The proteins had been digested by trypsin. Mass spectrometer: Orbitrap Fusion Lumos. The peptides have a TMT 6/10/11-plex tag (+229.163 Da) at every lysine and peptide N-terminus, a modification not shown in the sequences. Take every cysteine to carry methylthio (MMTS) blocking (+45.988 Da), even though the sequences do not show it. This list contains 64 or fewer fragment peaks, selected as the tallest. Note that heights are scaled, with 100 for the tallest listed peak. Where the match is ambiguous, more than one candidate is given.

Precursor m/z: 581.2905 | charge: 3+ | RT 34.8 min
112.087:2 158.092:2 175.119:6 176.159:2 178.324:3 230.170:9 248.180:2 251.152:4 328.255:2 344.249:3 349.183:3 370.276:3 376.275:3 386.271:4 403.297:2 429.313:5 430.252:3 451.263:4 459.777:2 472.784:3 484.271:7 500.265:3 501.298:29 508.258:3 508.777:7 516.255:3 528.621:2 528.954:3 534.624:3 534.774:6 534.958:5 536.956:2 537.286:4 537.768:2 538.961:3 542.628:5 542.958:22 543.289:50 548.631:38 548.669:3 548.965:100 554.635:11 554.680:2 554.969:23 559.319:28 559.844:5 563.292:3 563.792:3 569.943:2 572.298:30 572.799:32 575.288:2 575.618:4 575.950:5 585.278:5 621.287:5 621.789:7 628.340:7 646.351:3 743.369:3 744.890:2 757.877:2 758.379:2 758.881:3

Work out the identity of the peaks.
175.12 -> y1 +R; 349.18 -> y3 +SS; 559.32 -> y5 +PL; 621.29 -> y10^2; 386.27 -> b1 +R; 501.30 -> b2 +D; 251.15 -> b2^2; 451.26 -> b5^2 +PFR; 508.78 -> b6^2 +D; 158.09 -> y1-17; 628.34 -> y6-98; 743.37 -> y7-98; 572.30 -> y10-98^2; 484.27 -> b2-17; 500.27 -> b6-17^2; 543.29 -> b7-98^2; 548.63 -> p-98^3; 575.29 -> p-18^3; 575.62 -> p-17^3; 516.26 -> int(DPFR); 112.09 -> Imm-R-17; 230.17 -> cleaved tag; 572.80 -> y10-98^2 M+1; 575.95 -> p-17^3 M+1; 621.79 -> y10^2 M+1

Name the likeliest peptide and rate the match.
RDPFRDS[Phospho]PLSSR - 99%